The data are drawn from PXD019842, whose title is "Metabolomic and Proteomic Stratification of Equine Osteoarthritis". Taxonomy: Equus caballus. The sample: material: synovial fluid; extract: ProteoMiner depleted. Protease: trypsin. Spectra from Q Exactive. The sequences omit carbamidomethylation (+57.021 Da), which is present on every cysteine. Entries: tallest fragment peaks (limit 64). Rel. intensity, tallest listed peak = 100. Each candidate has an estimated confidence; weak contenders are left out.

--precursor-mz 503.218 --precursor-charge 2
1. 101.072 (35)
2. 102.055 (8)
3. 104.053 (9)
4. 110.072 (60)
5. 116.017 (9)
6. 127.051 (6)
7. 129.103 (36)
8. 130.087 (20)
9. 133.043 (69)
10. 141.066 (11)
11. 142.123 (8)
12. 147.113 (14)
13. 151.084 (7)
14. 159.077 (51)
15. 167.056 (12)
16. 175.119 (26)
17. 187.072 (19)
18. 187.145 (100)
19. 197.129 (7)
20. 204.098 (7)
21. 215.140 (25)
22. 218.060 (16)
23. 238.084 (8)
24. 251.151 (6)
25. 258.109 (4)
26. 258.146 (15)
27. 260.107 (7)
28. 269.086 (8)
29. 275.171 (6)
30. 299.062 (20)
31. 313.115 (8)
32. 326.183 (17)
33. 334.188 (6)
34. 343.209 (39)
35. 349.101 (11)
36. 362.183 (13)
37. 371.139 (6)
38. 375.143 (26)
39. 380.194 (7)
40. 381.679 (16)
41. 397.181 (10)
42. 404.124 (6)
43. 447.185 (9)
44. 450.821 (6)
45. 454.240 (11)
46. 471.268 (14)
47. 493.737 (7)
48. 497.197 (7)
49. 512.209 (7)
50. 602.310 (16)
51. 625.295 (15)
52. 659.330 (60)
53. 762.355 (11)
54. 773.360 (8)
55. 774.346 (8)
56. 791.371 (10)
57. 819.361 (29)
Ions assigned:
175.119,y1
343.209,y3
471.268,y4
602.310,y5
659.330,y6
819.361,y7
187.072,b2
404.124,b4
326.183,y3-NH3
454.240,y4-NH3
159.077,a2
349.101,int. CGM
101.072,immonium Q
104.053,immonium M
133.043,immonium C(cam)
Peptide candidates:
1. DACGMQPAR, near certain
Mods: only the fixed ones; Elemental formula: C38H64N14O14S2; Calculated monoisotopic mass: 1004.4168 Da; Explained intensity: 41%; Protein match: Cartilage oligomeric matrix protein (COMP, F6U3D3); Protein positions: 75-83; Protein's organism: Equus caballus; Neutral mass: 1004.421 Da